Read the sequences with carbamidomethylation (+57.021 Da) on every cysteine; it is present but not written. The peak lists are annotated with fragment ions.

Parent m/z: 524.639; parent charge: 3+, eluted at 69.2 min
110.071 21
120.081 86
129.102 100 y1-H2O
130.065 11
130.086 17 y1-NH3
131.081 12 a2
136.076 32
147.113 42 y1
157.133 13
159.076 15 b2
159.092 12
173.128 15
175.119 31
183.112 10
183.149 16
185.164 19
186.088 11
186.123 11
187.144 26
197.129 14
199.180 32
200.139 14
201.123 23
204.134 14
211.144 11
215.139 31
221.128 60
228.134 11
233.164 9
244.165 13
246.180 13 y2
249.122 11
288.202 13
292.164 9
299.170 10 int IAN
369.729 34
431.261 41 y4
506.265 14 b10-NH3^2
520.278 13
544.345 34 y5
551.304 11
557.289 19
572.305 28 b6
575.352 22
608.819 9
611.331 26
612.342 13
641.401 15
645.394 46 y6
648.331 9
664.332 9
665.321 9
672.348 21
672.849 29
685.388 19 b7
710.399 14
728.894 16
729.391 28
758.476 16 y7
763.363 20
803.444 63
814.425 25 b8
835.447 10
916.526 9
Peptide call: SAVKDAIELTIANVK
Confidence in the match: 99%
Also possible: none
Mods: none; Calculated mass: 1570.8930 Da; Share of listed intensity explained: 31%; Cleavages seen: 9 of 14; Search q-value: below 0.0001; Observed mass: 1570.895 Da; Residues the ladder does not order: S1-A2, V3-A6, A12-N13

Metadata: Material from Nasonia vitripennis was analysed. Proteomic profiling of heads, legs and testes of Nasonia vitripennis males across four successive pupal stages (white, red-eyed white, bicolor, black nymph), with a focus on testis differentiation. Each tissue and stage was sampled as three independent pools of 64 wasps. Protein digestion was performed with trypsin. Instrument for these spectra: Q Exactive HF.